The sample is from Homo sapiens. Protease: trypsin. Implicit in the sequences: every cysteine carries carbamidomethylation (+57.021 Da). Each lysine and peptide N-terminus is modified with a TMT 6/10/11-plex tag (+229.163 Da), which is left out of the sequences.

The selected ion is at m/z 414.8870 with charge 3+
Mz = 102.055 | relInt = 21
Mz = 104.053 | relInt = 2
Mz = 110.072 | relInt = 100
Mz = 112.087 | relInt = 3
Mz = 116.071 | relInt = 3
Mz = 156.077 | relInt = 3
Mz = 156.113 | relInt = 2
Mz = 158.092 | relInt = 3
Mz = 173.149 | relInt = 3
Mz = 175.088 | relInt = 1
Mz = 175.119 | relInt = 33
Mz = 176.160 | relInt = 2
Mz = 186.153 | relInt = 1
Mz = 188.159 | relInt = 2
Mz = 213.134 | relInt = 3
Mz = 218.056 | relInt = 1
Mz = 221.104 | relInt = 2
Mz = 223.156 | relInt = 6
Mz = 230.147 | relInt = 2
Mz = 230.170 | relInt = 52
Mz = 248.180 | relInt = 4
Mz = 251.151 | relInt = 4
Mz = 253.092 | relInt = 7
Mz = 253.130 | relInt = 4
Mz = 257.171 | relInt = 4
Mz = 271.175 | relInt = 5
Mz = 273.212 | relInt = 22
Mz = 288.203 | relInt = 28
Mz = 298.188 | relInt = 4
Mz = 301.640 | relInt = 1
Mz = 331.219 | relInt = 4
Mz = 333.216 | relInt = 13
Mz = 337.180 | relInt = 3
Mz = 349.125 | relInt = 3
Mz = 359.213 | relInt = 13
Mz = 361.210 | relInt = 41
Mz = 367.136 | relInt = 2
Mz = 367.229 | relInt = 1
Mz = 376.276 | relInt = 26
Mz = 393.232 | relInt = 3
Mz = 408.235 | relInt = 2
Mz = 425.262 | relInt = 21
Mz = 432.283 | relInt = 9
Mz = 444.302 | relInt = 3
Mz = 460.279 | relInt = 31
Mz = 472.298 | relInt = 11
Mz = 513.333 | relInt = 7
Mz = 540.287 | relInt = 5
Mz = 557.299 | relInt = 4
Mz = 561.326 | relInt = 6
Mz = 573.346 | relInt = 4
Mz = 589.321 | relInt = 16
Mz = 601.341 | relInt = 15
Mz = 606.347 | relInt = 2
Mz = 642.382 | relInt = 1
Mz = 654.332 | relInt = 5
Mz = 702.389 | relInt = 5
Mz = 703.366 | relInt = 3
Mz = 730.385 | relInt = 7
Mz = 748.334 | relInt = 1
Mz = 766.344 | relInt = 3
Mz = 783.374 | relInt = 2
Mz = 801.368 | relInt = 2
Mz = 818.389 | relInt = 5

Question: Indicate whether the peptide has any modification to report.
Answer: The answer is no.

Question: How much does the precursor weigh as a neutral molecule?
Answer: The m/z less the proton mass (1.00728), all multiplied by 3, is 1241.639 Da.

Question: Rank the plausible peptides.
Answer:
- MVENDHIR: very strong, 99%

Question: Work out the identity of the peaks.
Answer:
imm E: 102.055
imm M: 104.053
imm H: 110.072
imm R-NH3: 112.087
y1-NH3: 158.092
y1: 175.119
y3(2+): 213.134
int(HI-CO): 223.156
intact tag: 230.170
int(HI): 251.151
int(DH): 253.092
y2-NH3: 271.175
y2: 288.203
a1: 333.216
b1: 361.210
int(NDH): 367.136
y3-NH3: 408.235
y3: 425.262
a2: 432.283
b2: 460.279
y4: 540.287
a3: 561.326
b3: 589.321
y5: 654.332
b4: 703.366
y6-NH3: 766.344
y6: 783.374
b5-NH3: 801.368
b5: 818.389

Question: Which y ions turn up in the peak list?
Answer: y1, y2, y3, y4, y5 and y6.

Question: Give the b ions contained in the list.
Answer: b1, b2, b3, b4 and b5.

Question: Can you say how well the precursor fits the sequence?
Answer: Error in ppm: +0.2 (calculated m/z 414.8869).

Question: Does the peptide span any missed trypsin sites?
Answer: No missed sites.